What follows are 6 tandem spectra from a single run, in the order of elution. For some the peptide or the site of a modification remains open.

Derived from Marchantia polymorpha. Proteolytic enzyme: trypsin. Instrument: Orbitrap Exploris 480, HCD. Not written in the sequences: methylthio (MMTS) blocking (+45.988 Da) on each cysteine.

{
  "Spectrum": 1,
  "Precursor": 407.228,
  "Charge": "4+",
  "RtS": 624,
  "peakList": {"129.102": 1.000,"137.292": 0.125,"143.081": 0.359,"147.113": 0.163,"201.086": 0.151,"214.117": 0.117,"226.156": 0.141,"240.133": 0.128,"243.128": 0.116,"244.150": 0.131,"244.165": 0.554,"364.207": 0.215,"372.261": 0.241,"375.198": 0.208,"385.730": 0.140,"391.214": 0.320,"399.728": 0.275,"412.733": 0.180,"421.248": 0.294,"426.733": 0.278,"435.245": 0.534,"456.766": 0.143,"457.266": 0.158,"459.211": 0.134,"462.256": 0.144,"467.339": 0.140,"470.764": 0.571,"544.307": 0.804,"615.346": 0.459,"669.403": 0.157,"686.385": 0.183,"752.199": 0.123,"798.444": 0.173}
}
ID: KK[+14.0157]QQAEAAAAAGDKPK
Probability: 0.65
Other candidates: K[+14.0157]KQQAEAAAAAGDKPK [0.15]; KKQQAE[+14.0157]AAAAAGDKPK [0.10]
Protein match: Lysine--tRNA ligase (AXG93_1862s1350, A0A176W7Y4); Protein's organism: Marchantia polymorpha
Annotated peaks, taking the likeliest candidate: 129.102 -> y1-H2O, 143.081 -> int(AA), 147.113 -> y1, 201.086 -> int(AE), 214.117 -> int(AAA), 226.156 -> y2-H2O, 244.150 -> y4++, 244.165 -> y2, 364.207 -> b6++, 372.261 -> y3, 391.214 -> b7-NH3++, 399.728 -> b7++, 426.733 -> b8-NH3++, 435.245 -> b8++, 462.256 -> b9-NH3++, 470.764 -> b9++, 544.307 -> y5, 615.346 -> y6, 686.385 -> y7, 798.444 -> b7

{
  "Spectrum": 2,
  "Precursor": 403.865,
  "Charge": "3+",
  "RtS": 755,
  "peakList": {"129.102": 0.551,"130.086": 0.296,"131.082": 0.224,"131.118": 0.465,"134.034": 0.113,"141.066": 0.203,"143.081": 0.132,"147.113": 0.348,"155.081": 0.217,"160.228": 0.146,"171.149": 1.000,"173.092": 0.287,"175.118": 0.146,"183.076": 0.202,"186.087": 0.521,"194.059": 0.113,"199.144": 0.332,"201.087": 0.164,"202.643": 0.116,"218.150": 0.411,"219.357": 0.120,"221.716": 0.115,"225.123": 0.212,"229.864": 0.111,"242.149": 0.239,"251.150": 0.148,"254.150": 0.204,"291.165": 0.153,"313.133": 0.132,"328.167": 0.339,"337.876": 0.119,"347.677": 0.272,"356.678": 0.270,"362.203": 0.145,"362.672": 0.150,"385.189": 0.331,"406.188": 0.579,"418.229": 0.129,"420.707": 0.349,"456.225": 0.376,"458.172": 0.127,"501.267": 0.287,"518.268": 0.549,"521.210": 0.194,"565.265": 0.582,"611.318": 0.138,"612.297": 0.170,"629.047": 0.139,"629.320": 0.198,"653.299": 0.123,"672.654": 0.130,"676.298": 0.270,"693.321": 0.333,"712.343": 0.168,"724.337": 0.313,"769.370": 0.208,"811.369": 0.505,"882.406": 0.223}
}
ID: VVEASAN[-17.0265]GHAGSK
Probability: 0.70
Annotated peaks: 129.102 -> y1-H2O, 130.086 -> y1-NH3, 147.113 -> y1, 171.149 -> a2, 173.092 -> y4-NH3++, 199.144 -> b2, 291.165 -> y3, 362.203 -> y4, 362.672 -> y8++, 406.188 -> y9++, 653.299 -> y7, 693.321 -> b8-H2O, 724.337 -> y8, 811.369 -> y9, 882.406 -> y10

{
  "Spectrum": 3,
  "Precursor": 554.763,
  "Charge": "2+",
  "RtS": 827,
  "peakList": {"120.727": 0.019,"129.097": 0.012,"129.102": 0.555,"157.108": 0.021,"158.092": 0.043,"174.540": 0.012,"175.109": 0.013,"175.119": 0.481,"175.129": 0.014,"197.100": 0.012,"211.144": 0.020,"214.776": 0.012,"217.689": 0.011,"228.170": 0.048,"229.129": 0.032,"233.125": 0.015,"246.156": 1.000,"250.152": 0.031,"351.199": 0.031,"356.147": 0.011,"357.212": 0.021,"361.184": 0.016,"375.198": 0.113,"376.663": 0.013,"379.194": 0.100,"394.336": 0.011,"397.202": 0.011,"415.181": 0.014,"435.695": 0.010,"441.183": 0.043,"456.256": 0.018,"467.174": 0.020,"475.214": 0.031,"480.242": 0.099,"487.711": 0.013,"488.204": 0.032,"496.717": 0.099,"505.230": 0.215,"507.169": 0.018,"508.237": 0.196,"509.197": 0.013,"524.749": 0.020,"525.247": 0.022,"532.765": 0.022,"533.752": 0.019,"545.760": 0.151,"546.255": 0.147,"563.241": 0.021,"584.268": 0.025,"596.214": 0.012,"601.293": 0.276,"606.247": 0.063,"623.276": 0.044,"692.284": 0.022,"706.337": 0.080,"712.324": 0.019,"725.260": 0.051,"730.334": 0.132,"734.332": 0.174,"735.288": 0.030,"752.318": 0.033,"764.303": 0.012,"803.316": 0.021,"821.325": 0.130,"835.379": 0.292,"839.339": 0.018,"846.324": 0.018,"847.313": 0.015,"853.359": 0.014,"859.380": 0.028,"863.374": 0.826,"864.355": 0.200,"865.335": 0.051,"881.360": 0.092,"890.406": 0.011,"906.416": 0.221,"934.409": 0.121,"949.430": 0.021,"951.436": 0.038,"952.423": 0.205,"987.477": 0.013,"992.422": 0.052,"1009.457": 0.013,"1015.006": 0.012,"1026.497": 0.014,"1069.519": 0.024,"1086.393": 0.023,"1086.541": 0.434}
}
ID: VKEEPEEAR, carrying a sodium ion in place of a proton (+21.982 Da) at an undetermined site
Probability: 0.90
Protein match: Uncharacterized protein (AXG93_4486s1110, A0A176W938); Protein's organism: Marchantia polymorpha
Annotated peaks: 157.108 -> y1-H2O, 158.092 -> y1-NH3, 175.119 -> y1, 211.144 -> b2-NH3, 228.170 -> b2, 229.129 -> y2-NH3, 246.156 -> y2, 351.199 -> a3, 356.147 -> int(EPE), 361.184 -> b3-H2O, 375.198 -> y3, 379.194 -> b3, 441.183 -> y7++, 480.242 -> a4, 496.717 -> y8-NH3++, 505.230 -> y8++, 507.169 -> int(E[+21.9819]EPE), 508.237 -> b4, 545.760 -> precursor-H2O++, 546.255 -> precursor-NH3++, 584.268 -> y5-NH3, 601.293 -> y5, 706.337 -> a6, 712.324 -> y6-H2O, 730.334 -> y6, 734.332 -> b6, 835.379 -> a7, 863.374 -> b7, 881.360 -> y7, 906.416 -> a8, 934.409 -> b8, 992.422 -> y8-NH3, 1009.457 -> y8

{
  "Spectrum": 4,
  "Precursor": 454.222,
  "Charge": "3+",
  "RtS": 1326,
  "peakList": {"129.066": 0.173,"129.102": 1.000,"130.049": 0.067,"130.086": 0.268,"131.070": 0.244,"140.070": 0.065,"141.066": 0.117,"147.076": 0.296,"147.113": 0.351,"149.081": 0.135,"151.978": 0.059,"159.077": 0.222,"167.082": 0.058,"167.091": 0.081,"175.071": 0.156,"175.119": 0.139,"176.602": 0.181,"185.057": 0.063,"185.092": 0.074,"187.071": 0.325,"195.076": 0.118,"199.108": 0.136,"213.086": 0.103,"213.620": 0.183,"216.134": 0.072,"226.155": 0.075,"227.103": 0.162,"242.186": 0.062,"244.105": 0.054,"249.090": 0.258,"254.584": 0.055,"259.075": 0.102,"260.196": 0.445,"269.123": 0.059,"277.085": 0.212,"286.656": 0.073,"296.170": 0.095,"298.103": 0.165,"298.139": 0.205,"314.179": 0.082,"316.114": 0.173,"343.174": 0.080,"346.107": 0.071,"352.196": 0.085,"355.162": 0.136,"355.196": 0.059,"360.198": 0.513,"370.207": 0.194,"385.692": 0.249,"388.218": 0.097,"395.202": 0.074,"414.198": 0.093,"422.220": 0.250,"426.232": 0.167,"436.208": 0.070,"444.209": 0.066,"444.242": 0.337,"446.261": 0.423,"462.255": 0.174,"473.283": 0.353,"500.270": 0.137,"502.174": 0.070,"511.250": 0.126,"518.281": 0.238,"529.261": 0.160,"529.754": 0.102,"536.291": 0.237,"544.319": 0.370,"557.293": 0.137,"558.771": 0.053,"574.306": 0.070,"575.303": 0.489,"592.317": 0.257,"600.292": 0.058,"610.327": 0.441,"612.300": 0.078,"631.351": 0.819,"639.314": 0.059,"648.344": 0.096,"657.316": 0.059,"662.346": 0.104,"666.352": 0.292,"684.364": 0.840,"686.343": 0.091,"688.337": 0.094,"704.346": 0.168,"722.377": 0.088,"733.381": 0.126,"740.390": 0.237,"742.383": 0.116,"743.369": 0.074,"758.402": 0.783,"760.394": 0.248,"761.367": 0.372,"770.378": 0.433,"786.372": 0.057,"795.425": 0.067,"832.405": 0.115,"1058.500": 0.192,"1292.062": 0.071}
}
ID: SSKPEAGEQ[+0.9840]GELK
Probability: 0.99
Explained intensity: 31%
Annotated peaks: 129.102 -> y1-H2O, 130.086 -> y1-NH3, 147.076 -> a2, 147.113 -> y1, 175.071 -> b2, 242.186 -> y2-H2O, 260.196 -> y2, 298.103 -> int(GEQ[+0.9840]-H2O), 298.139 -> int(PEA), 316.114 -> int(GEQ[+0.9840]), 355.162 -> int(PEAG), 355.196 -> int(KPE), 426.232 -> int(KPEA), 446.261 -> y4, 511.250 -> b5-H2O, 529.261 -> b5, 529.754 -> y10++, 557.293 -> y5-H2O, 575.303 -> y5, 600.292 -> b6, 639.314 -> b7-H2O, 657.316 -> b7, 704.346 -> y6, 761.367 -> y7, 832.405 -> y8, 1058.500 -> y10

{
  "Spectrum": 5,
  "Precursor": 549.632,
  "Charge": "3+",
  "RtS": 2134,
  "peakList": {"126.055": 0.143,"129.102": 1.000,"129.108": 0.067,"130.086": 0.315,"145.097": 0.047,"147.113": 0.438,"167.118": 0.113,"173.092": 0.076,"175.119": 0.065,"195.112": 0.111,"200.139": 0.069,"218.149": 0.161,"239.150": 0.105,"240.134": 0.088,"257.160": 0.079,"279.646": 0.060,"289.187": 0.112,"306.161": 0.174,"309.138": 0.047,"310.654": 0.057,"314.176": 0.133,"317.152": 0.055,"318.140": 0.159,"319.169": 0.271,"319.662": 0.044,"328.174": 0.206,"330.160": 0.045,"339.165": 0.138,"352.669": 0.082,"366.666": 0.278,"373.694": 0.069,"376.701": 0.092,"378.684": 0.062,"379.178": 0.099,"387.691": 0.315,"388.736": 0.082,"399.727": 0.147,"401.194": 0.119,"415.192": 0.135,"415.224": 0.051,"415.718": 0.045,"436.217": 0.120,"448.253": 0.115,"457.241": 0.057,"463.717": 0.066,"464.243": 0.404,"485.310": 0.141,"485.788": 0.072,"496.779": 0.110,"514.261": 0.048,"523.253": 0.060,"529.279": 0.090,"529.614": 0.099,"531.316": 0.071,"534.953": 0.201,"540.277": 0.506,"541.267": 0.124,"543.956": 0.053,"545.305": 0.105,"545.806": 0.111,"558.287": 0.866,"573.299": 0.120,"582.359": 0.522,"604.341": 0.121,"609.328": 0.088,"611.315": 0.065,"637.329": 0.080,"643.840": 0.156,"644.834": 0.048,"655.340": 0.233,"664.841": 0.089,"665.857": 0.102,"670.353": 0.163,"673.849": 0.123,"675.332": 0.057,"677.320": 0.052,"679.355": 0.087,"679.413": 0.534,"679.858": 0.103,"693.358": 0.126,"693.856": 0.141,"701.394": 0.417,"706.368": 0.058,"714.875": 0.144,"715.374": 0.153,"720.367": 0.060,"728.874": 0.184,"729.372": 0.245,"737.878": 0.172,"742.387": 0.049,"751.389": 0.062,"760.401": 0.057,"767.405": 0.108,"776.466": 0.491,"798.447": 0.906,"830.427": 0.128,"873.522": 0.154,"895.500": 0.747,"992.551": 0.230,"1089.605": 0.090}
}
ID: unidentified

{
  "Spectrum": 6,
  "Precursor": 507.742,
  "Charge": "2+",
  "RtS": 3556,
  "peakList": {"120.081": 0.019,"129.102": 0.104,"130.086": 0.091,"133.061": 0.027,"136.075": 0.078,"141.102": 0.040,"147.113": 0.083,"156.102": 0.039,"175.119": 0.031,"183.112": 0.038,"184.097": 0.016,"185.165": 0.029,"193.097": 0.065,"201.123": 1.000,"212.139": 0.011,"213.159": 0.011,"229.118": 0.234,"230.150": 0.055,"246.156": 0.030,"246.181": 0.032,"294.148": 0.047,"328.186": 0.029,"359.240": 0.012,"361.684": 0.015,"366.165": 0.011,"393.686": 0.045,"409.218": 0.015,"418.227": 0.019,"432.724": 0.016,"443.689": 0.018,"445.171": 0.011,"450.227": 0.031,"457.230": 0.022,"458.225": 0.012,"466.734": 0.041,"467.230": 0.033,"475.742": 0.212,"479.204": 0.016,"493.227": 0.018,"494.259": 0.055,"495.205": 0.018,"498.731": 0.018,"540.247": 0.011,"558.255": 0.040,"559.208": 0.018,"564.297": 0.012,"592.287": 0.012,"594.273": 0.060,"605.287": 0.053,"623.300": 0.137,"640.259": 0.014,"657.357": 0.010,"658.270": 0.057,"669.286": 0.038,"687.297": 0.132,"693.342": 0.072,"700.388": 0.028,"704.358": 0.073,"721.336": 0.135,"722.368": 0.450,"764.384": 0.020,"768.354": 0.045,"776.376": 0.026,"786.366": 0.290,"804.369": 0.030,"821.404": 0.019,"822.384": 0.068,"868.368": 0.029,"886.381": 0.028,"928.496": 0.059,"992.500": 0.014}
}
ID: DIVELEM[+15.9949]K, carrying a sodium ion in place of a proton (+21.982 Da) at an undetermined site
Probability: 0.90
Protein match: Biotin carboxyl carrier protein of acetyl-CoA carboxylase (AXG93_3932s1090, A0A176VKB0); Protein's organism: Marchantia polymorpha
Annotated peaks: 129.102 -> y1-H2O, 130.086 -> y1-NH3, 147.113 -> y1, 185.165 -> int(IV-CO), 201.123 -> a2, 213.159 -> int(IV), 229.118 -> b2, 230.150 -> y2-CH4SO, 294.148 -> y2, 328.186 -> b3, 393.686 -> y6++, 418.227 -> y7-CH4SO++, 445.171 -> y3, 450.227 -> y7++, 457.230 -> b4, 475.742 -> precursor-CH4SO++, 493.227 -> int(VELE[+21.9819]), 494.259 -> y4-CH4SO, 498.731 -> precursor-H2O++, 540.247 -> y4-H2O, 558.255 -> y4, 623.300 -> y5-CH4SO, 669.286 -> y5-H2O, 687.297 -> y5, 693.342 -> a6, 721.336 -> b6, 722.368 -> y6-CH4SO, 768.354 -> y6-H2O, 786.366 -> y6, 804.369 -> b7-CH4SO, 868.368 -> b7